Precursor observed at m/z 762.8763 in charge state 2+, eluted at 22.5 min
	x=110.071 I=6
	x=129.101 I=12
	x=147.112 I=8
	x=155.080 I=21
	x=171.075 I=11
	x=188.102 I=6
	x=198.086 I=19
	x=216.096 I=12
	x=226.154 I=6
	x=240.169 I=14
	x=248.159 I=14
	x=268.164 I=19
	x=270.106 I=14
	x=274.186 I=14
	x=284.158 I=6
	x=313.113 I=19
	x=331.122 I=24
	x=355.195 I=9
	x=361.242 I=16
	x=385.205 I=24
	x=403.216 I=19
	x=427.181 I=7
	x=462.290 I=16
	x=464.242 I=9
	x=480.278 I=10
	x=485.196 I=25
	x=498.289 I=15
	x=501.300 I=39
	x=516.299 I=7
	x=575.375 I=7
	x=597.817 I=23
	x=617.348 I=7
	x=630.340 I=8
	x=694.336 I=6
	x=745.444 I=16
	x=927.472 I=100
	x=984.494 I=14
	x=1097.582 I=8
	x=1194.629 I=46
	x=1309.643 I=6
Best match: (+57.02)-ASDPGLPAEEPKEK [0.70]
Annotation:
  129.101 y1-H2O
  147.112 y1
  155.080 internal PG
  188.102 a2
  198.086 b2-H2O
  216.096 b2
  226.154 internal PK
  268.164 internal PGL
  270.106 internal DPG
  313.113 b3-H2O
  331.122 b3
  355.195 internal EPK
  427.181 internal PAEE
  464.242 y8²⁺
  485.196 b5
  501.300 y4
  597.817 y11²⁺
  630.340 y5
  927.472 y8
  1097.582 y10
  1194.629 y11
  1309.643 y12

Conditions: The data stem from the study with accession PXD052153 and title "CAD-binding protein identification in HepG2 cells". Sample species: Homo sapiens. The digesting enzyme was trypsin. Instrument used: Q Exactive. Fragmentation used: HCD.